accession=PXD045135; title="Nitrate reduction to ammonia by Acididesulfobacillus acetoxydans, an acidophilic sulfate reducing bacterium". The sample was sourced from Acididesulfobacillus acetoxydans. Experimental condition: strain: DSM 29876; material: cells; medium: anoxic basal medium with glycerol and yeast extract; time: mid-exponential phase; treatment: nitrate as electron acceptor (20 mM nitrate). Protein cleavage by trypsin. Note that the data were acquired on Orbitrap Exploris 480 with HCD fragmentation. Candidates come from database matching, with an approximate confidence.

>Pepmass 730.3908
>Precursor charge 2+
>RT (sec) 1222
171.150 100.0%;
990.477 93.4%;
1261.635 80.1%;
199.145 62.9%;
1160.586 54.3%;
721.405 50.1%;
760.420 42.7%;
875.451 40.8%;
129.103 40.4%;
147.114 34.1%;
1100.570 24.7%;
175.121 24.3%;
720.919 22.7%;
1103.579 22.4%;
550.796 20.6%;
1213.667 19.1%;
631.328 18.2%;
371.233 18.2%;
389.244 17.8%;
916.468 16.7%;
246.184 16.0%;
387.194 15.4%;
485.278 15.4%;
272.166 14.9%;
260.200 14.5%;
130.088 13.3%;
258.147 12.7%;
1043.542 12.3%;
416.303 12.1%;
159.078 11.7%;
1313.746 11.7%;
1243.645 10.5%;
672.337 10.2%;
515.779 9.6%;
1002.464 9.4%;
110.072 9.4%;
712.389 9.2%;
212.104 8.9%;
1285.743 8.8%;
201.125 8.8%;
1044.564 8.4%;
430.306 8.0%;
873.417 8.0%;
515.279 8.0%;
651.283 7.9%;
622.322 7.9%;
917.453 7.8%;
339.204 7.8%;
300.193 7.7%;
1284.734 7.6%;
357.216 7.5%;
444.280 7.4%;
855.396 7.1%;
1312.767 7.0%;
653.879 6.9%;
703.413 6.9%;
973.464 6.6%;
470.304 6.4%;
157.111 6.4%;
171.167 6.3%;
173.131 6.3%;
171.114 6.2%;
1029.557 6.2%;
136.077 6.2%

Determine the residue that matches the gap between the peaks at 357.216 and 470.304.
The gap comes to 113.088. The residue that fits is leucine or isoleucine (L/I), residue mass 113.084.

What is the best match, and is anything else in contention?
#1 VVTGLDDGTNVEIK, probability 0.99

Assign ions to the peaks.
- y1-H2O, 129.103
- y1-NH3, 130.088
- y1, 147.114
- int TG, 159.078
- int GL, 171.114
- a2, 171.150
- int VT-CO, 173.131
- b2, 199.145
- int VT, 201.125
- int VTG, 258.147
- y2, 260.200
- b3, 300.193
- b4-H2O, 339.204
- b4, 357.216
- y3-H2O, 371.233
- y3, 389.244
- b5, 470.304
- y12-H2O^2, 622.322
- y12^2, 631.328
- y13-NH3^2, 672.337
- y6, 703.413
- y7, 760.420
- y8, 875.451
- y9-NH3, 973.464
- y9, 990.477
- y10, 1103.579
- y11, 1160.586
- y12, 1261.635